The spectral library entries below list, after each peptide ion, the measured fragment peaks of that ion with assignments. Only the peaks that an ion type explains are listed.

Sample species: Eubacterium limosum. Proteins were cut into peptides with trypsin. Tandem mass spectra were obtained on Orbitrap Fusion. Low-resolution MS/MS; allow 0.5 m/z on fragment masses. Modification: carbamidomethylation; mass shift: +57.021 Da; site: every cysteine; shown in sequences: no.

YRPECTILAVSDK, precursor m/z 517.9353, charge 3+
316.8; 12 (y6++)
320.3; 2 (b2)
349.2; 13 (y3)
350.1; 2 (y3 M+1)
373.3; 7 (y7++)
404.4; 11 (b6++)
448.2; 21 (y4)
449.2; 4 (y4 M+1)
451.7; 26 (b7-H2O++)
460.8; 100 (b7++)
508.5; 11 (b8-H2O++)
512.0; 17 (precursor-H2O+++)
552.9; 33 (b9++)
602.4; 11 (b10++)
616.9; 3 (y11++)
632.4; 71 (y6)
633.3; 25 (y6 M+1)
703.5; 2 (b12++)
745.4; 5 (y7)
789.3; 4 (b6-H2O)
807.4; 8 (b6)
846.5; 3 (y8)
920.3; 9 (b7)
921.3; 5 (b7 M+1)
How sure: 0.99

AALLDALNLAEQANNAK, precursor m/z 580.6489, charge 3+
218.2; 11 (y2)
256.2; 18 (b3)
332.3; 14 (y3)
369.2; 32 (b4)
370.3; 10 (b4 M+1)
446.2; 66 (y4)
447.2; 14 (y4 M+1)
483.8; 74 (b10++)
517.3; 56 (y5)
536.8; 33 (y10++)
593.6; 21 (y11++)
612.3; 24 (b12++)
645.3; 76 (y6)
647.9; 65 (b13++)
668.4; 36 (b7)
669.2; 13 (b7 M+1)
686.5; 100 (y13++)
704.8; 14 (b14++)
762.0; 48 (b15++)
774.4; 31 (y7)
782.4; 19 (b8)
799.4; 99 (y15++)
895.4; 18 (b9)
How sure: 0.99

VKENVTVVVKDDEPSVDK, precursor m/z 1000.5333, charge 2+
527.2; 18 (y5-H2O)
545.2; 50 (y5)
570.3; 28 (b5)
674.3; 56 (y6)
789.5; 55 (y7)
822.3; 71 (y15++)
869.4; 66 (b8)
870.5; 30 (b8 M+1)
904.4; 99 (y8)
905.3; 49 (y8 M+1)
951.2; 60 (y17++)
991.7; 44 (precursor-H2O++)
1032.7; 70 (y9)
1096.6; 47 (b10)
1131.4; 36 (y10)
1211.7; 24 (b11)
1212.5; 21 (b11 M+1)
1230.6; 100 (y11)
1231.5; 27 (y11 M+1)
1326.7; 39 (b12)
1329.7; 32 (y12)
1430.8; 31 (y13)
1455.7; 79 (b13)
1456.7; 37 (b13 M+1)
How sure: 0.99

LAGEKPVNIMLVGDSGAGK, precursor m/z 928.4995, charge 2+
371.3; 15 (b4)
419.3; 69 (y5)
420.3; 23 (y5 M+1)
596.3; 29 (b6)
633.3; 31 (b12++)
690.4; 59 (y8)
743.8; 100 (y15++)
934.7; 14 (y10)
1047.6; 17 (y11)
1260.9; 27 (y13)
1357.8; 49 (y14)
1437.9; 42 (b14)
1709.9; 33 (b18)
How sure: 0.99

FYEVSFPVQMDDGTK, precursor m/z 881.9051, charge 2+
305.3; 3 (y3)
311.2; 3 (b2)
420.2; 3 (y4)
440.2; 8 (b3)
608.2; 7 (b5-H2O)
755.4; 22 (b6-H2O)
756.4; 7 (b6-H2O M+1)
773.3; 19 (b6)
774.4; 3 (b6 M+1)
873.1; 22 (precursor-H2O++)
875.4; 12 (y8-H2O)
990.4; 100 (y9)
991.3; 18 (y9 M+1)
1120.5; 4 (y10-NH3)
1137.5; 28 (y10)
1224.5; 28 (y11)
1225.6; 11 (y11 M+1)
1323.5; 18 (y12)
1434.6; 3 (y13-H2O)
How sure: 0.99

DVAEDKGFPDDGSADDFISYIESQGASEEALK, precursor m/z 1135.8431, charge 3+
658.2; 10 (b6)
676.3; 43 (y6)
677.3; 20 (y6 M+1)
747.3; 23 (y7)
748.4; 11 (y7 M+1)
804.4; 90 (y8)
805.2; 48 (y8 M+1)
862.3; 46 (b8)
863.3; 22 (b8 M+1)
915.4; 16 (y9-NH3)
932.4; 24 (y9)
948.3; 40 (b18++)
991.7; 23 (b19++)
1001.5; 16 (y18++)
1019.3; 78 (y10)
1020.4; 57 (y10 M+1)
1072.9; 34 (b20++)
1109.5; 20 (y21++)
1148.5; 44 (y11)
1149.5; 29 (y11 M+1)
1194.3; 76 (b22++)
1224.2; 11 (y23++)
1228.6; 17 (b23-H2O++)
1237.5; 12 (b23++)
1261.5; 35 (y12)
1262.6; 35 (y12 M+1)
1272.9; 100 (y24++)
1292.7; 47 (b24-H2O++)
1301.8; 74 (b24++)
1330.3; 27 (b25++)
1356.7; 19 (b26-H2O++)
1365.8; 91 (b26++)
1409.5; 38 (b27++)
1424.6; 16 (y13)
1473.8; 13 (b28++)
1511.6; 30 (y14)
1630.4; 93 (b31++)
1894.7; 10 (b18)
How sure: 0.99